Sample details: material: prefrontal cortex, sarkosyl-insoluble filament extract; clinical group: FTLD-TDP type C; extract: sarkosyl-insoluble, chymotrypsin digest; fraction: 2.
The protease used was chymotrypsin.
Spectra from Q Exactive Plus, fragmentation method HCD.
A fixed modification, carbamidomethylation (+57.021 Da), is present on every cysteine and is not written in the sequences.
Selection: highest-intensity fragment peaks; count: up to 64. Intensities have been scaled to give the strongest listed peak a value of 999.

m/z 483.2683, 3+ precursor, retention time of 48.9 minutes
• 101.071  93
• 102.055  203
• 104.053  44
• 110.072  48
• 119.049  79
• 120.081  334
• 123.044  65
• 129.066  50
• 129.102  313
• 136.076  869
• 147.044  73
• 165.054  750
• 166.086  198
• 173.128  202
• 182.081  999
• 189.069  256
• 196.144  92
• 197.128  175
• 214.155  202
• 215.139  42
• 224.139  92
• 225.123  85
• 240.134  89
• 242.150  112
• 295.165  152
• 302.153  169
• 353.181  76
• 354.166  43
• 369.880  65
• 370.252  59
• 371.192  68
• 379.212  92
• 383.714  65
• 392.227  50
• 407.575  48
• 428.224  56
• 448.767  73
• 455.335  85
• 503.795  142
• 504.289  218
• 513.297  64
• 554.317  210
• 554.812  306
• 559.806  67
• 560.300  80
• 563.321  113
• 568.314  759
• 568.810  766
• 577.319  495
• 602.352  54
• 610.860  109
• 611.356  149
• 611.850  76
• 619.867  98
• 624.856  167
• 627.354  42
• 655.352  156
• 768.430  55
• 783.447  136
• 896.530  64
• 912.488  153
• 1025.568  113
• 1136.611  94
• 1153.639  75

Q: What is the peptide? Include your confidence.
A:
- QLEKGARLQEIY: 0.99

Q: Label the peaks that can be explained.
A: a1 at 101.071; E immonium at 102.055; internal GA at 129.066; Y immonium at 136.076; y1 at 182.081; a2 at 214.155; b2-H2O at 224.139; b2-NH3 at 225.123; b2 at 242.150; y2 at 295.165; b3-H2O at 353.181; b3-NH3 at 354.166; b3 at 371.192; b7-NH3^2 at 383.714; b7^2 at 392.227; b8^2 at 448.767; b9-H2O^2 at 503.795; b9-NH3^2 at 504.289; b10-H2O^2 at 568.314; b10-NH3^2 at 568.810; b10^2 at 577.319; b11-H2O^2 at 624.856; b7 at 783.447; b8 at 896.530; b10-NH3 at 1136.611; b10 at 1153.639

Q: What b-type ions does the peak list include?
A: b2, b3, b7, b8 and b10.